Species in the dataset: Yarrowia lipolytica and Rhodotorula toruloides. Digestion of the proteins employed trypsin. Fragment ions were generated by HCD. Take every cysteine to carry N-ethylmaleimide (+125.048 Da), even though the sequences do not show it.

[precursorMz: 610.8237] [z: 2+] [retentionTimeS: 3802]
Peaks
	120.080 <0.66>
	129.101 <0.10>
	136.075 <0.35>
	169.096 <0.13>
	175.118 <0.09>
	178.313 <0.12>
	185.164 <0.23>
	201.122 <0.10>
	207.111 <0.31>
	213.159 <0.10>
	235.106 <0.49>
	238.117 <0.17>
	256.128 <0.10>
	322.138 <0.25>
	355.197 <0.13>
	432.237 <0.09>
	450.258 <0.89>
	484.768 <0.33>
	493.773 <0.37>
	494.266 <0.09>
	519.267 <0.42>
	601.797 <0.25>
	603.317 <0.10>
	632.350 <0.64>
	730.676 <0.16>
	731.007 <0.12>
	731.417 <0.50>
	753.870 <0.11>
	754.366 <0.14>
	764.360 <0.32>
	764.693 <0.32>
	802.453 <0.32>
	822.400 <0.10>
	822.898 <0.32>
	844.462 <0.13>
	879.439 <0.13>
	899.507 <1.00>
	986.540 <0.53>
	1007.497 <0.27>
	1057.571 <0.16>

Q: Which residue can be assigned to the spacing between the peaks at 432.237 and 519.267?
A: The gap comes to 87.030. The residue that fits is serine (S), residue mass 87.032.

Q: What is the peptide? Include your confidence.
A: YASPAVLSAWR
Probability: 99%
Competing matches: none close

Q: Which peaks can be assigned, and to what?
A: 175.12 is y1; 432.24 is y3; 519.27 is y4; 632.35 is y5; 731.42 is y6; 802.45 is y7; 899.51 is y8; 450.26 is y8²⁺; 986.54 is y9; 493.77 is y9²⁺; 1057.57 is y10; 235.11 is b2; 322.14 is b3; 484.77 is y9-H2O²⁺; 207.11 is a2; 169.10 is int(PA); 185.16 is int(VL-CO); 201.12 is int(LS); 213.16 is int(VL); 238.12 is int(ASP-H2O); 256.13 is int(ASP); 355.20 is int(SPAV); 136.08 is imm Y

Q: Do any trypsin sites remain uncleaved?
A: Zero.

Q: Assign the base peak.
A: The identity of the m/z 899.507 peak is y8: the last 8 residues (PAVLSAWR), charge 1+.

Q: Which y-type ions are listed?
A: y1, y3, y4, y5, y6, y7, y8, y9 and y10.